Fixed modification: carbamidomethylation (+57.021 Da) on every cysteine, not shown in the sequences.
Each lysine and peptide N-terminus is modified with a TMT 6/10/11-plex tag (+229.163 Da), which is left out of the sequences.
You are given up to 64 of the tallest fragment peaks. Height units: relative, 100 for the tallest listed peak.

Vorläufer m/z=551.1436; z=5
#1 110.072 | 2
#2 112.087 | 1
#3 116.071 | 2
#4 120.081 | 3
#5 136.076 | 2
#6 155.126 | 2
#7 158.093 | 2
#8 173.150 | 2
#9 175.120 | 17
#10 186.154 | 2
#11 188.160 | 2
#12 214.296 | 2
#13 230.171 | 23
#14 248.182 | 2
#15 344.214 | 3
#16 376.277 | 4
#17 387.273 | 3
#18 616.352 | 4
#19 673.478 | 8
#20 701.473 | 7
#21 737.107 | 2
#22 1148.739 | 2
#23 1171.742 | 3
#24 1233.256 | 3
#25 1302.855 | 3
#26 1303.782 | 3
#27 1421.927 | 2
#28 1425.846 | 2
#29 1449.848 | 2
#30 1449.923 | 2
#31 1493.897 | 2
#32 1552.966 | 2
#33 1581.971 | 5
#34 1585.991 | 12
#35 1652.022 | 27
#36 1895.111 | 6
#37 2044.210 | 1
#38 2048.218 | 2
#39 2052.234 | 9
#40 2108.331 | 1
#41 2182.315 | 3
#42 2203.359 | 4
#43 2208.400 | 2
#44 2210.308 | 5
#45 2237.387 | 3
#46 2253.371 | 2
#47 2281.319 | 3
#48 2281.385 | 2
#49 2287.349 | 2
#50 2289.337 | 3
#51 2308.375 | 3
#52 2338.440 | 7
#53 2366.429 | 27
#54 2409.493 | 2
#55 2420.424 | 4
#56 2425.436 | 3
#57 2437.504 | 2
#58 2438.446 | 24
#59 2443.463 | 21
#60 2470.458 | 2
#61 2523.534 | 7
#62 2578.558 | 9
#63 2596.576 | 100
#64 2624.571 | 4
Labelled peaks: 175.120: y1 +R, 387.273: y3 +VI, 1171.742: y8, 1449.848: y10 +FM, 344.214: b1 +N, 701.473: b2 +K, 1302.855: b5 +PFK, 1449.923: b6 +F, 2108.331: b10, 158.093: y1-NH3, 673.478: a2, 1421.927: a6, 112.087: R-NH3 immonium, 120.081: F immonium, 230.171: tag ion
Sequence: NKPFKFMLGKQEVIR
Estimated confidence: 90%
Monoisotopic mass: 2750.6805 Da
Precursor error: +0.4 ppm
Precursor neutral mass: 2750.682 Da
Residues whose order the peaks leave open: P3-K5, L8-K10, Q11-E12, V13-I14

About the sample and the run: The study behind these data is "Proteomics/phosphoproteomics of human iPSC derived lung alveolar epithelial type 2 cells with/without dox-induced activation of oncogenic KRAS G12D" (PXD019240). The analysed material came from Homo sapiens. Conditions of this sample: strain: iPSC line with NKX2-1 GFP and SFTPC tdTomato reporters; material: iPSC-derived alveolar epithelial type 2 cells; genotype: doxycycline-inducible KRAS G12D in AAVS1; extract: whole proteome; tmt mix: doxycycline vs vehicle. Enzymatic digestion was performed using trypsin. Instrument of acquisition: Q Exactive HF-X. Charge deconvolution was applied to those fragments whose charge was readable.